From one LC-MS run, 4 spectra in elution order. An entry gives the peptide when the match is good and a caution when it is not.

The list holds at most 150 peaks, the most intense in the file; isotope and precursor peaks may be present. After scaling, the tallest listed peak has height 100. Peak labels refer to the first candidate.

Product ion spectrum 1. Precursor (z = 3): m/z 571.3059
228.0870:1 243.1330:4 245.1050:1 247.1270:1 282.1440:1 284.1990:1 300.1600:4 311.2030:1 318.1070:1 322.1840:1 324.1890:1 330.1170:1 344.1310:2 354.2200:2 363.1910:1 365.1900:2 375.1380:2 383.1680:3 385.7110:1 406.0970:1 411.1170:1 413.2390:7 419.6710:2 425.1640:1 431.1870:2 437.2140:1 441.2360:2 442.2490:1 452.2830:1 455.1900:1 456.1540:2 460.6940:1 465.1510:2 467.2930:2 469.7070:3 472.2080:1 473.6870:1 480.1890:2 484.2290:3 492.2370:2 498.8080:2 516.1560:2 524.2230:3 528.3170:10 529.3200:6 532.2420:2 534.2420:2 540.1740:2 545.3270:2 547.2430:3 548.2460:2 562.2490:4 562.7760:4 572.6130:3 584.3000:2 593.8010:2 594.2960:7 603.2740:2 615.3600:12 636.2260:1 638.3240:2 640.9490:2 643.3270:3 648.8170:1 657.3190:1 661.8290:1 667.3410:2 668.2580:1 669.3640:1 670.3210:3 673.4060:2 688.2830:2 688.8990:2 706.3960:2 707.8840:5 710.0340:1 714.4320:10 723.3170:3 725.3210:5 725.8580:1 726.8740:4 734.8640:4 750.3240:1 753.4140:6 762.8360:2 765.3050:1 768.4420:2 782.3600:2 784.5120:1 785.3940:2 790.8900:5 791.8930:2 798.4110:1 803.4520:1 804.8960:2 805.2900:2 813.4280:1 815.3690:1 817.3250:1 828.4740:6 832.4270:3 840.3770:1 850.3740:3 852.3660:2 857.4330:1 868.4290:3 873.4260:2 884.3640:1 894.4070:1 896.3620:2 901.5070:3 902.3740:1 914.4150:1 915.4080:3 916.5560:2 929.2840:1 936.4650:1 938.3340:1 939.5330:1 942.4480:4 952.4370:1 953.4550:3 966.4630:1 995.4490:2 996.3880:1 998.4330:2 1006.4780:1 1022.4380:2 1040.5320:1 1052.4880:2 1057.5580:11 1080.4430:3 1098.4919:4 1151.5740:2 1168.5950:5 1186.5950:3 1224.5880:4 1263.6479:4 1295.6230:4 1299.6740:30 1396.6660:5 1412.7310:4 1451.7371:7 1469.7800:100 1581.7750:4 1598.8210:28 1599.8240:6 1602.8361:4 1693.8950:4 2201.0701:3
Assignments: no assignments
Potential peptides: unidentified
Precursor neutral mass: 1710.896 Da

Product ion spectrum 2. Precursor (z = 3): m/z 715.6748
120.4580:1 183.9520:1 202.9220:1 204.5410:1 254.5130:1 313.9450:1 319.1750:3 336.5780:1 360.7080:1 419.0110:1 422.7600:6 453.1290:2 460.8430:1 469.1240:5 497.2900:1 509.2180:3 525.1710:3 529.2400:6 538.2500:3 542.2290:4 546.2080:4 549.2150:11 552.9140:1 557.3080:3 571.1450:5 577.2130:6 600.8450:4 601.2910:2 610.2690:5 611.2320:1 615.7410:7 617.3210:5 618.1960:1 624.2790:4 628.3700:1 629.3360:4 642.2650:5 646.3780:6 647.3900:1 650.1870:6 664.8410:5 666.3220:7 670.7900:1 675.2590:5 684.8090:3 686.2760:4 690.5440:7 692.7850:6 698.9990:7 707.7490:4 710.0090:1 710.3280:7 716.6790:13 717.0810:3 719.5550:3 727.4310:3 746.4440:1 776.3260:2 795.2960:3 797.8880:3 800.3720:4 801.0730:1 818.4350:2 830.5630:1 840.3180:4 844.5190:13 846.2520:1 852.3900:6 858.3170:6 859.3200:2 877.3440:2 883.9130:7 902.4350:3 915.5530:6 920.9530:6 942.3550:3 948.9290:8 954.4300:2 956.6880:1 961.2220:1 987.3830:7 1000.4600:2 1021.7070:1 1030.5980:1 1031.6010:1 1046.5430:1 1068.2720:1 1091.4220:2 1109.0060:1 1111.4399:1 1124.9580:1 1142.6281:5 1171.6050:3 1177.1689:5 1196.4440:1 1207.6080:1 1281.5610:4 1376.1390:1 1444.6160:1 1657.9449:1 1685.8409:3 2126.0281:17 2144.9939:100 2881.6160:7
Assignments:
ion	m/z
y5+	646.3780
y7+	844.5190
y7++	422.7600
y8+	915.5530
y9+	1030.5980
b7+	858.3170
b8+	987.3830
b10++	615.7410
y5-H2O+	628.3700
y6-H2O+	727.4310
b4-H2O+	509.2180
b5-H2O+	610.2690
b7-H2O+	840.3180
b9-H2O++	549.2150
precursor-NH3+++	710.0090
precursor+	2144.9939
b7+ iso1	859.3200
y9+ iso1	1031.6010
Potential peptides:
1. EHLM(ox)TDDEQDAVVEELKK | 0.90
Mods: oxidation on M4; Theoretical neutral mass: 2143.9943 Da; Explained intensity: 41%; Precursor neutral mass: 2144.003 Da; Order taken from the database: E1-D7, E14-K18

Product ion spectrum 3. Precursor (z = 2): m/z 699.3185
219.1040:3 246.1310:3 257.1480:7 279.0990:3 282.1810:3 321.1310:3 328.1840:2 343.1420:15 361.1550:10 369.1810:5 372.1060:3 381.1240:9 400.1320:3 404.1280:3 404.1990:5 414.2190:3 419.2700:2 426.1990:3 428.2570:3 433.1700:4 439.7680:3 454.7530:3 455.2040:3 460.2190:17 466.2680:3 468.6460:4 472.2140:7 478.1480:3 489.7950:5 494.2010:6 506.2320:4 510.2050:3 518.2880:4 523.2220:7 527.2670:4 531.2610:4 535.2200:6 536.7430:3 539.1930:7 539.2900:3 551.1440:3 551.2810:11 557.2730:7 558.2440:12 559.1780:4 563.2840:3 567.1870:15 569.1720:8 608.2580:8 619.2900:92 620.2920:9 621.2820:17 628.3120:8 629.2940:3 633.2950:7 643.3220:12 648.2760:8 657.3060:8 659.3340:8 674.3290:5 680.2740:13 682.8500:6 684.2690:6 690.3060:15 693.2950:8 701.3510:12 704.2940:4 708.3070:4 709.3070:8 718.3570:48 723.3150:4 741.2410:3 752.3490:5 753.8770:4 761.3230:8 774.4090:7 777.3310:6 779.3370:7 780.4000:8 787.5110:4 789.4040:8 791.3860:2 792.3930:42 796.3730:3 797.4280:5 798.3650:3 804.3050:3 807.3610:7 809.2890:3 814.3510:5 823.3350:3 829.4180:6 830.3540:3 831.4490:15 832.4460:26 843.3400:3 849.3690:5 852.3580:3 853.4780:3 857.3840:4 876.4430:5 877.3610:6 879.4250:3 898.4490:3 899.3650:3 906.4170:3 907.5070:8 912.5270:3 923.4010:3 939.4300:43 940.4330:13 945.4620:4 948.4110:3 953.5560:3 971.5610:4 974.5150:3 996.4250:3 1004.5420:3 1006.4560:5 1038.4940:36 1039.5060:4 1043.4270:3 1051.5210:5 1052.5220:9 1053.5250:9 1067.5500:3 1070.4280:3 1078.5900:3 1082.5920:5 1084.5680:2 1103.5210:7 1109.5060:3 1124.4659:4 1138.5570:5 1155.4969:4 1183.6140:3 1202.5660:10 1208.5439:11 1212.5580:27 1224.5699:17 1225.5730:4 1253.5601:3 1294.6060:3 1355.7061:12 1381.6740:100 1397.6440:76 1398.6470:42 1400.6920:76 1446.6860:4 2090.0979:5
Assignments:
ion	m/z
y5+	619.2900
y6+	718.3570
y7+	831.4490
y9+	1051.5210
b4+	404.1280
b5+	567.1870
b6+	680.2740
b7+	779.3370
b7-H2O+	761.3230
a5+	539.1930
precursor-H2O++	690.3060
y5+ iso1	620.2920
Potential peptides:
1. ADC(cam)GYLVPDTMR | 0.75
Precursor neutral mass: 1396.622 Da

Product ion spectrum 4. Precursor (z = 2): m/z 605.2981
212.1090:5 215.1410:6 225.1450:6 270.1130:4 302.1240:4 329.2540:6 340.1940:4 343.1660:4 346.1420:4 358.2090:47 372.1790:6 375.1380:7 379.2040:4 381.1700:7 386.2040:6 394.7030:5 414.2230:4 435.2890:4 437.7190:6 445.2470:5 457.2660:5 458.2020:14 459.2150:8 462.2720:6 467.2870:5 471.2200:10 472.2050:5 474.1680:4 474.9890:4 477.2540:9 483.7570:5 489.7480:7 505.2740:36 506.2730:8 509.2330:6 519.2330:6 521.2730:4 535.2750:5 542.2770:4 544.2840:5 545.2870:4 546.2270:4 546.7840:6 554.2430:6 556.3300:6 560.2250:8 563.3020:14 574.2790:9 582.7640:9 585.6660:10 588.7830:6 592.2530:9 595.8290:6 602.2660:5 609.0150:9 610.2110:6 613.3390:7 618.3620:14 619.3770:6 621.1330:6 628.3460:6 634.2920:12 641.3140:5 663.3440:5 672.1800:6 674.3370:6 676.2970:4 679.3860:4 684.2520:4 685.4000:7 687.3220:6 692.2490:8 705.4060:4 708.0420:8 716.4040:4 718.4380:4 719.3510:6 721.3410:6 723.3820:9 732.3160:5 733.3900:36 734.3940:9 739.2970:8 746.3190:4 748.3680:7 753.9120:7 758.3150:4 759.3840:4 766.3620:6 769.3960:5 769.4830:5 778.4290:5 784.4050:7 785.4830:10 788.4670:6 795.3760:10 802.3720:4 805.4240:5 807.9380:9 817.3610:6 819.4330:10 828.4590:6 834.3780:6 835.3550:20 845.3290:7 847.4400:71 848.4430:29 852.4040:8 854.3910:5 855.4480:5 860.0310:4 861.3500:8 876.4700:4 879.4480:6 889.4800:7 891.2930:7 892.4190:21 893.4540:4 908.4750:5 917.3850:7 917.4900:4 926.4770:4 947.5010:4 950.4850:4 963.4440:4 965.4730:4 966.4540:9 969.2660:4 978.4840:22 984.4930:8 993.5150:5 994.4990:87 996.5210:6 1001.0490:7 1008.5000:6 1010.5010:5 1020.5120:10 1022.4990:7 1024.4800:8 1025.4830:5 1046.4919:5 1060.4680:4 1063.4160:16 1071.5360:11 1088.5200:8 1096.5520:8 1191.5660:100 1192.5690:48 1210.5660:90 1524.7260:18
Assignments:
ion	m/z
y4+	358.2090
y5+	505.2740
y6+	618.3620
y7+	733.3900
y8+	847.4400
y9+	994.4990
b3-NH3+	346.1420
b7-H2O+	834.3780
b7-NH3+	835.3550
y5+ iso1	506.2730
y7+ iso1	734.3940
y8+ iso1	848.4430
Potential peptides:
1. NTFNDIFPGGK | 0.98
Mods: none; Theoretical neutral mass: 1208.5826 Da; Explained intensity: 25%; Precursor neutral mass: 1208.582 Da; Order taken from the database: N1-T2, P8-K11

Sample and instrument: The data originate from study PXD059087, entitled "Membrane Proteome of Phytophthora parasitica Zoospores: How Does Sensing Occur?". Material from Phytophthora nicotianae was analysed. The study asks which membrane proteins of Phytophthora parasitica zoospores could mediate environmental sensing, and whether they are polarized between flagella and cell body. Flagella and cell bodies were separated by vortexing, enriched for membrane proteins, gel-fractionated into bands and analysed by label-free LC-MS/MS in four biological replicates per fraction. The sample: material: zoospore flagella membrane fraction; time: zoospore stage; medium: V8 liquid medium, then 2% water agar for 7 days, zoospores released in water; extract: membrane-enriched (Mem-PER), SDS-PAGE gel band in-gel tryptic digest. The proteins were cleaved with trypsin. Spectra from timsTOF Pro.